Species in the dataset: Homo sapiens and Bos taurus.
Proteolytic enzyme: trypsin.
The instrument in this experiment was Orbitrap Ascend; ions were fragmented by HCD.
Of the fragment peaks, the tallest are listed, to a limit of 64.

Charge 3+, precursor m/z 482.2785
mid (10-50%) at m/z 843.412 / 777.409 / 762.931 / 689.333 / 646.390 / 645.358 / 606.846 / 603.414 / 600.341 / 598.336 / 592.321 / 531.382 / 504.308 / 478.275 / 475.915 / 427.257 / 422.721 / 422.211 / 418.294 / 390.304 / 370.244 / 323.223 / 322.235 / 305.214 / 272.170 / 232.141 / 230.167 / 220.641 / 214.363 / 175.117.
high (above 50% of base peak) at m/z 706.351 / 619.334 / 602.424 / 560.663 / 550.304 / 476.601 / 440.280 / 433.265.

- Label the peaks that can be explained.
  {"y1": 175.117, "y2": 232.141, "y4": 478.275, "y5": 592.321, "y6": 706.351, "y7": 843.412, "y7^2+": 422.211, "b1": 418.294, "b2": 531.382, "b3": 602.424, "b4^2+": 370.244, "b5^2+": 427.257, "y6-17": 689.333, "b8-18^2+": 598.336, "a1": 390.304, "precursor-17^3+": 476.601, "tag ion": 305.214}

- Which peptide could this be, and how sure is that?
  (tmtpro)-ILAHNNFVGR
ID confidence: 99%

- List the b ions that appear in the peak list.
  b1, b2, b3, b4 and b5.

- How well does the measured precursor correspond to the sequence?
  We calculate m/z 482.2830, so the error is -9.3 ppm.

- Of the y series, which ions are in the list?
  y1, y2, y4, y5, y6 and y7.